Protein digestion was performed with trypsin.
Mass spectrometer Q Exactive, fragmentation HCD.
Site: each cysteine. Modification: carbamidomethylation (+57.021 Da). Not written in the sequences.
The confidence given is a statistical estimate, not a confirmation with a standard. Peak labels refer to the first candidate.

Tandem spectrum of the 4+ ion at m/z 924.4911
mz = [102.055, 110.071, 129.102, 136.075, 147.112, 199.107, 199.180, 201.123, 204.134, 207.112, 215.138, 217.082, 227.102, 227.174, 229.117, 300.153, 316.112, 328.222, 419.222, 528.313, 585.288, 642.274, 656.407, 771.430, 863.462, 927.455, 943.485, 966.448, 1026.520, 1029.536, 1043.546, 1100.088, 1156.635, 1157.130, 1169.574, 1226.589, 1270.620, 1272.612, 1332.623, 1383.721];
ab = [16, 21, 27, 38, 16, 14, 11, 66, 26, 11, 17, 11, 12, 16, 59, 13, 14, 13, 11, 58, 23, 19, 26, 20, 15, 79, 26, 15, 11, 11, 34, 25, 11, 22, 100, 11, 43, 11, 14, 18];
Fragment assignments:
- y(1) +K, 147.112
- y(2) +G, 204.134
- y(6), 528.313
- y(7) +K, 656.407
- y(8) +D, 771.430
- y(10) +GD, 943.485
- y(12) +PE, 1169.574
- y(12)++, 585.288
- y(13) +T, 1270.620
- y(14) +I, 1383.721
- y(23)++, 1157.130
- b(15)++, 863.462
- b(19)++, 1043.546
- b(20)++ +I, 1100.088
- b(21)++ +L, 1156.635
- y(1)-H2O, 129.102
- int TP, 199.107
- int IL-CO, 199.180
- int LT, 215.138
- int PE, 227.102
- int IL, 227.174
- int LIT, 328.222
- int PEGDDK, 642.274
- Imm-E, 102.055
- Imm-H, 110.071
- Imm-Y, 136.075
Rank 1: RFHLPGIRQGYGLTETTSAILITPEGDDKPGAVGK
Certainty: highly likely, 90%
Modified residues: none
Mass error: -3.4 ppm
Matched intensity: 66%
Order not shown by the fragments: R1-G12, L13-E15, T16-A19, P24-E25, G26-D27, P30-V33